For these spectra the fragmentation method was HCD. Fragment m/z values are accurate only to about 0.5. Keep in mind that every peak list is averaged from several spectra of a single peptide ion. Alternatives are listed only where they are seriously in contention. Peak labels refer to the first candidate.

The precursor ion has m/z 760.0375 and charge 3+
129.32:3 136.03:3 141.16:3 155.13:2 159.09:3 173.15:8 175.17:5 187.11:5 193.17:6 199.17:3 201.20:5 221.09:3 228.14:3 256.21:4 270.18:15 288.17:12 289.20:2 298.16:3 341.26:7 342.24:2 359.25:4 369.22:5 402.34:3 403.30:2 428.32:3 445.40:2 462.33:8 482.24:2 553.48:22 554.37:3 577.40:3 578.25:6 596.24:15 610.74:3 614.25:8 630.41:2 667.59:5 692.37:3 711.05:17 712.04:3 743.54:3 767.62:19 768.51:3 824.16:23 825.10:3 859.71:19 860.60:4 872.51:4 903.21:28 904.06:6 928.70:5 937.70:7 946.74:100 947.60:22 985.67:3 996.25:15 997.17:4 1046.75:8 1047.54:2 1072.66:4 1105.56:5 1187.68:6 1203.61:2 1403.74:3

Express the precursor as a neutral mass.
The expression (m/z − 1.00728) × 3 evaluates to 2277.091 Da.

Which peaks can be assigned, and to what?
y17(2+) at 946.74, y16(2+) at 903.21, y14(2+) at 824.16, y9(2+) at 553.48, y15(2+) at 859.71, y13(2+) at 767.62, y12(2+) at 711.05, b3-H2O at 270.18, y18(2+) at 996.25, b3 at 288.17, y3 at 462.33, y19(2+) at 1046.75, b4-H2O at 369.22, b2 at 187.11, y1 at 175.17, y9 at 1105.56, y11(2+) at 667.59, a2 at 159.09, y10(2+) at 610.74, y4 at 577.40

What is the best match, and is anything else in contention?
1. ADTVSSALLSIDAQEAEDMRR | firm

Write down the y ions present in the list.
y1, y3, y4, y9, y10, y11, y12, y13, y14, y15, y16, y17, y18 and y19.

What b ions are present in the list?
b2 and b3.

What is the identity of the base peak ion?
The signal at m/z 946.74 corresponds to y17(2+), namely the last 17 residues (SSALLSIDAQEAEDMRR), charge 2+.